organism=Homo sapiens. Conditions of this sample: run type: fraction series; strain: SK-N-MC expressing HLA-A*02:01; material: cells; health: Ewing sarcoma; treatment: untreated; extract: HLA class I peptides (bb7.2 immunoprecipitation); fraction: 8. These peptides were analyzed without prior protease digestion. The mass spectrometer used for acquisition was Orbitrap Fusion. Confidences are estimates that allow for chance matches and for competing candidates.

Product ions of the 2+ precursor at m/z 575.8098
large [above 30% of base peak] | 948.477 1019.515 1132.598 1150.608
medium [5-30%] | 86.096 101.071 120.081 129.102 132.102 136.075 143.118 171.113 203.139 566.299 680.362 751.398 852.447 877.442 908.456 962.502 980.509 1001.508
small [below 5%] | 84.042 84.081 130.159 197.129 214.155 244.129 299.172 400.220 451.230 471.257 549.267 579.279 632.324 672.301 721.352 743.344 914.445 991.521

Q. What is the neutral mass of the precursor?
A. Mass (neutral) 1149.605 Da, computed as (m/z − 1.00728) × 2.

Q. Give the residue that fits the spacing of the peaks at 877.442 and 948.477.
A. They sit 71.035 apart, and that matches alanine (A) (residue mass 71.037).

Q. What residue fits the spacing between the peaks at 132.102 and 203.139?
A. A difference of 71.037 is observed; it matches alanine (A), residue mass 71.037.

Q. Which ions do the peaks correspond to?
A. {"y1": 132.102, "y2": 203.139, "y6": 680.362, "y7": 751.398, "y8": 852.447, "y9": 980.509, "b2": 171.113, "b3": 299.172, "b4": 400.220, "b5": 471.257, "b8": 877.442, "b9": 948.477, "b10": 1019.515, "y9-H2O": 962.502, "b10-H2O": 1001.508, "a2": 143.118, "a10": 991.521, "precursor": 1150.608, "int. DK": 244.129, "K-NH3 immonium": 84.081, "L/I immonium": 86.096, "Q immonium": 101.071, "Y immonium": 136.075}

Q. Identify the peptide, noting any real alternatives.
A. GLQTADKYAAL - 99%

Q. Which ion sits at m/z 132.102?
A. m/z 132.102 = y1; the last residue (L), charge 1+.

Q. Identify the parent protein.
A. Arf-GAP domain and FG repeat-containing protein 1 (AGFG1, P52594), residues 320 to 330.